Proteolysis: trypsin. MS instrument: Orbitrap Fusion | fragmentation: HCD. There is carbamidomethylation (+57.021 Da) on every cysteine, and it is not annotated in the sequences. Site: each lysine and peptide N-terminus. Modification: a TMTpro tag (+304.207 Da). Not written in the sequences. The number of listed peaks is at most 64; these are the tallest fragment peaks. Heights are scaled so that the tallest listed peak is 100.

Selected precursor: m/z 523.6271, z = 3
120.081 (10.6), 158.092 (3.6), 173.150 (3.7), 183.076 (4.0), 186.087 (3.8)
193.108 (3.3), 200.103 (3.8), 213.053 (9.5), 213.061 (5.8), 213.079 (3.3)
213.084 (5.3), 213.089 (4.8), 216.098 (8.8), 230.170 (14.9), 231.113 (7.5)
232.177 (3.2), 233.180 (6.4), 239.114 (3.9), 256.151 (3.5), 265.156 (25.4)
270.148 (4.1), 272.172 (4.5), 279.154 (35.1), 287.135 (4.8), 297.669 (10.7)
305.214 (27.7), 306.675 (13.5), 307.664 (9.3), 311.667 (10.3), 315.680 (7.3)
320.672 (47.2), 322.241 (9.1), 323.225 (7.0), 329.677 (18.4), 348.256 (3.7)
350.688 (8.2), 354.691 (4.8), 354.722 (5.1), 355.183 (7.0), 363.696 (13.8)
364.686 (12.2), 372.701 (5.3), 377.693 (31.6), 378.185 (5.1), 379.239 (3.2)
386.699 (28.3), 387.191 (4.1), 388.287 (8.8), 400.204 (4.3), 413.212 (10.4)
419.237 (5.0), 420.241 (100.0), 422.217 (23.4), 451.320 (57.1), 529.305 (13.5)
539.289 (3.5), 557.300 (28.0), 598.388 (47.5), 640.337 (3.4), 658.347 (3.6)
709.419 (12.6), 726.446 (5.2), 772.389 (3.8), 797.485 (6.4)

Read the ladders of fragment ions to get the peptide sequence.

Taking the precursor at m/z 523.6271 with its charge of 3+, we get a neutral mass of 1567.859 Da.

The y series is read from the C-terminus and starts from water plus a proton (19.018):
y1 451.320: +432.302 = K(+304.21)
y2 598.388: +147.068 = F
y3 726.446: +128.058 = Q
y4 797.485: +71.039 = A
The whole peptide (MH+) lies 771.38 above the last y ion, matching residues not identified by this step

b ions, from the N-terminus, starting at a proton (1.007):
b1 420.241: +419.234 = D with the terminal +304.21
b2 557.300: +137.059 = H
b3 658.347: +101.047 = T
b4 772.389: +114.042 = N

Matched to DHTNAQFK, 1567.860 Da calc.

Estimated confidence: very strong
What each peak is: 120.081 [Imm-F]; 158.092 [NA-CO internal]; 186.087 [NA internal]; 200.103 [AQ internal]; 216.098 [TN internal]; 239.114 [HT internal]; 270.148 [b2-H2O 2+]; 279.154 [b2 2+]; 287.135 [TNA internal]; 305.214 [cleaved tag]; 320.672 [b3-H2O 2+]; 329.677 [b3 2+]; 377.693 [b4-H2O 2+]; 378.185 [b4-NH3 2+]; 386.699 [b4 2+]; 413.212 [b5-H2O 2+]; 420.241 [b1]; 422.217 [b5 2+]; 451.320 [y1]; 529.305 [a2]; 539.289 [b2-H2O]; 557.300 [b2]; 598.388 [y2]; 640.337 [b3-H2O]; 658.347 [b3]; 709.419 [y3-NH3]; 726.446 [y3]; 772.389 [b4]; 797.485 [y4]